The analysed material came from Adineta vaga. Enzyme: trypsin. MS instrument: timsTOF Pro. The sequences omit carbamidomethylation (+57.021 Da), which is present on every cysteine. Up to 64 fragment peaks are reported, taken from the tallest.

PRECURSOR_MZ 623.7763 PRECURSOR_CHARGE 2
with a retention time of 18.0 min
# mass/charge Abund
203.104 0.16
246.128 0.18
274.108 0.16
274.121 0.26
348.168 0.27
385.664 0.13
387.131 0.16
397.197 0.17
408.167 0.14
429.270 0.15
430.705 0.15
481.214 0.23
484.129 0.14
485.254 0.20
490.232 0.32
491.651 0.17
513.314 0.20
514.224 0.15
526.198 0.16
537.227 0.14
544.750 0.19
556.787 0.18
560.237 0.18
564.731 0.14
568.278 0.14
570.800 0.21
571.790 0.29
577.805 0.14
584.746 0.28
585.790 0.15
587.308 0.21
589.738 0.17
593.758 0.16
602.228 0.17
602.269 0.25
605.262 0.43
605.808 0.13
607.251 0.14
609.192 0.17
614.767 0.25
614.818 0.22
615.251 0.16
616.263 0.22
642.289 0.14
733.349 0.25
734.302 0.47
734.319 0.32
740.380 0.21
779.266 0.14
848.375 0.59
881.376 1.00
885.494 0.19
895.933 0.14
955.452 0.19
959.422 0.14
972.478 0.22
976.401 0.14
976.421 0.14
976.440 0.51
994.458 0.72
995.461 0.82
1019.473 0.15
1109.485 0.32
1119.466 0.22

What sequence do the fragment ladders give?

From precursor m/z 623.7763 and charge 2+, the neutral mass comes to 1245.538 Da.

Reading the y ions from the C-terminus, with water plus a proton (19.018) as the start:
y? 490.232: +471.214 = an unassigned stretch
y? 605.262: +115.030 = D
y? 734.302: +129.040 = E
y? 881.376: +147.074 = F
y? 994.458: +113.082 = L/I
y? 1109.485: +115.027 = D
Remainder from the last y ion to MH+: 137.06 = H

What the steps support is HDLFED{471.214}; they leave the rest open. L is written for L/I.

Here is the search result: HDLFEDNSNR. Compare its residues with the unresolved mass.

NSNR weighs 471.219, for the gap of 471.214.
Its calculated mass is 1245.537 Da, and the precursor gives 1245.538.

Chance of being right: 99%
Labelled peaks:
y4: 490.232
y5: 605.262
y6: 734.302
y7: 881.376
y8: 994.458
y9: 1109.485
b5: 642.289
y8-18: 976.440
b3-18: 348.168
precursor-18^2: 614.767
y8 13C: 995.461